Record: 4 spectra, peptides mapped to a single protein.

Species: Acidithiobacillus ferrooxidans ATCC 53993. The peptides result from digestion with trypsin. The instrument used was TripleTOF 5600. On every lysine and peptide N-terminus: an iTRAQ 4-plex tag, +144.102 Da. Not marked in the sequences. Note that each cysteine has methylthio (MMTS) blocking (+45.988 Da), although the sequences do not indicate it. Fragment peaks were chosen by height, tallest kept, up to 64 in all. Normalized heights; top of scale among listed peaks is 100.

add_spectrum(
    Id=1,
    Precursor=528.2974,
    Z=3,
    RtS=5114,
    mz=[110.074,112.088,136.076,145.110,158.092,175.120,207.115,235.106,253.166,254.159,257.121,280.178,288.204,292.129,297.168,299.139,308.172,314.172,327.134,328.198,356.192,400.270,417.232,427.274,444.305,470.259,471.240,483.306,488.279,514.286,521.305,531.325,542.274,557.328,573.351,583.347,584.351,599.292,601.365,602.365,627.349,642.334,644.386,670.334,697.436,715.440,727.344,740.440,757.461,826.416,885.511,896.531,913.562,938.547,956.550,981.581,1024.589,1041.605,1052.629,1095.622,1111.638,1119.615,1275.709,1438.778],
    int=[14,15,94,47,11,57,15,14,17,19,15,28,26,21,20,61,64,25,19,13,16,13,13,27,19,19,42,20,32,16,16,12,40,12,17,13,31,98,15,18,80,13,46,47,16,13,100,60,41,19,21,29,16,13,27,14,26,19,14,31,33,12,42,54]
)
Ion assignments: 112.09 (imm(R-NH3)), 136.08 (imm(Y)), 145.11 (cleaved tag), 158.09 (y1-NH3), 175.12 (y1), 235.11 (int. YA), 280.18 (a1), 292.13 (int. YAG), 308.17 (b1), 314.17 (int. IAE), 427.27 (y3-NH3), 444.31 (y3), 471.24 (b2), 514.29 (a3), 521.31 (y10++), 542.27 (b3), 573.35 (y4), 599.29 (b4), 627.35 (y5-NH3), 642.33 (a5), 644.39 (y5), 670.33 (b5), 727.34 (b6), 740.44 (y6-NH3), 757.46 (y6), 826.42 (b7), 896.53 (y8-NH3), 913.56 (y8), 1024.59 (y10-NH3), 1041.61 (y10), 1095.62 (y11-NH3), 1275.71 (y12)
Peptide call: YYAGAGVIAEIRR
Certainty: 0.99
Other possibilities: nothing close

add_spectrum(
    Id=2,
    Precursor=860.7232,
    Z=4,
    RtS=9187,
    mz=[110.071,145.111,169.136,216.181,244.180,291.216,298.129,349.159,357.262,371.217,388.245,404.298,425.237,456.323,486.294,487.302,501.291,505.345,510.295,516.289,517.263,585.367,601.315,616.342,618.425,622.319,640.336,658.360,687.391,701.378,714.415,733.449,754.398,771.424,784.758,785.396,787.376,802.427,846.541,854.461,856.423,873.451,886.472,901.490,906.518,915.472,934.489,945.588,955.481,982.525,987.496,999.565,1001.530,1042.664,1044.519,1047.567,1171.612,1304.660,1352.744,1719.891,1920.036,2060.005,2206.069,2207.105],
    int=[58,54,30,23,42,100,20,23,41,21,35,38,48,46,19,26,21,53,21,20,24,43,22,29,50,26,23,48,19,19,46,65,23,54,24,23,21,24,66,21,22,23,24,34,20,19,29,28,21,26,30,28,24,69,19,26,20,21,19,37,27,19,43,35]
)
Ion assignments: 110.07 (imm(H)), 145.11 (cleaved tag), 216.18 (a1), 244.18 (b1), 291.22 (y1), 357.26 (b2), 404.30 (y2), 425.24 (int. PVLD), 456.32 (b3), 505.35 (y3), 585.37 (b4), 616.34 (int. VKED), 618.43 (y4), 714.42 (b5), 733.45 (y5), 771.42 (b6), 846.54 (y6), 934.49 (b7), 1001.53 (b15-NH3++), 1042.66 (y8), 1047.57 (b8), 1304.66 (b10), 1920.04 (b14)
Peptide call: VLVEEGYIQEVKEDVANGHPVLDLTLK
Certainty: 0.99
Other possibilities: nothing close

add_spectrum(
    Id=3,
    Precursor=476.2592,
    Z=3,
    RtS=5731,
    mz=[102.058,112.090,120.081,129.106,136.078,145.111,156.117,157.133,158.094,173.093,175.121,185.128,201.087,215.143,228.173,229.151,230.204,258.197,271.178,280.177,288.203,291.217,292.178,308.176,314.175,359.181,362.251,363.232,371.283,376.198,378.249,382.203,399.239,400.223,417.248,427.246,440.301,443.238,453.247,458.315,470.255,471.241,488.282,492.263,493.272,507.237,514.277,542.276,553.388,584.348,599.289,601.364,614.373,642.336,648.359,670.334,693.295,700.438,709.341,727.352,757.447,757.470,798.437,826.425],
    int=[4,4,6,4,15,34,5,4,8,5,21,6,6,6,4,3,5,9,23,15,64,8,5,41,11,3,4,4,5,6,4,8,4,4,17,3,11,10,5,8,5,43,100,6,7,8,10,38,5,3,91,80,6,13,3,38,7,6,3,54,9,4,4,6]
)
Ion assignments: 136.08 (imm(Y)), 145.11 (cleaved tag), 157.13 (int. IA-CO), 158.09 (y1-NH3), 173.09 (int. AE-CO), 175.12 (y1), 185.13 (int. IA), 201.09 (int. AE), 271.18 (y2-NH3), 280.18 (a1), 288.20 (y2), 292.18 (y5-H2O++), 308.18 (b1), 314.18 (int. IAE), 399.24 (y3-H2O), 400.22 (y3-NH3), 417.25 (y3), 443.24 (a2), 470.26 (parent-H2O+++), 471.24 (b2), 488.28 (y4), 514.28 (a3), 542.28 (b3), 584.35 (y5-NH3), 599.29 (b4), 601.36 (y5), 642.34 (a5), 670.33 (b5), 700.44 (y6), 709.34 (b6-H2O), 727.35 (b6), 757.45 (y7), 826.43 (b7)
Peptide call: YYAGAGVIAEIR
Certainty: 0.99
Other possibilities: nothing close

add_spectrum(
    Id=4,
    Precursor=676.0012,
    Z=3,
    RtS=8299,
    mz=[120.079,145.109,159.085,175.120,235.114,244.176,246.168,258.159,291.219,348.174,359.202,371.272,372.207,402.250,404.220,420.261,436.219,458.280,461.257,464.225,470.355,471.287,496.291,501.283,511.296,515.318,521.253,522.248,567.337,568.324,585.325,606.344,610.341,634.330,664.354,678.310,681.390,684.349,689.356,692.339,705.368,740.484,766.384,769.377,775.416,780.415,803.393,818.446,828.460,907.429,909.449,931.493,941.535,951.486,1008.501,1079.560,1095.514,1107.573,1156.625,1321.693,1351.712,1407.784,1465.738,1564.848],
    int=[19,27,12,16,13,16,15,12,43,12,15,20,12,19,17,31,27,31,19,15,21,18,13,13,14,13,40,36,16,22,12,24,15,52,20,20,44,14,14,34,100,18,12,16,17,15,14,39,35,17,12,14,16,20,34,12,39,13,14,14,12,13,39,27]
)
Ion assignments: 120.08 (imm(F)), 145.11 (cleaved tag), 175.12 (y1), 464.23 (b3), 521.25 (b4), 634.33 (b5), 692.34 (y6), 705.37 (b6), 818.45 (b7), 907.43 (y8), 1095.51 (y10), 1321.69 (y12)
Peptide call: DGFGIAIISTSQGIMTDR
Certainty: 0.90
Other possibilities: nothing close

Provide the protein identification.
Small ribosomal subunit protein uS8 (rpsH, B5ELZ3).

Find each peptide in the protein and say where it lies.
VLVEEGYIQEVKEDVANGHPVLDLTLK (39-65), YYAGAGVIAEIR (66-77), YYAGAGVIAEIRR (66-78), DGFGIAIISTSQGIMTDR (98-115).

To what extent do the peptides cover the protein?
58 of 131 residues; coverage 44%.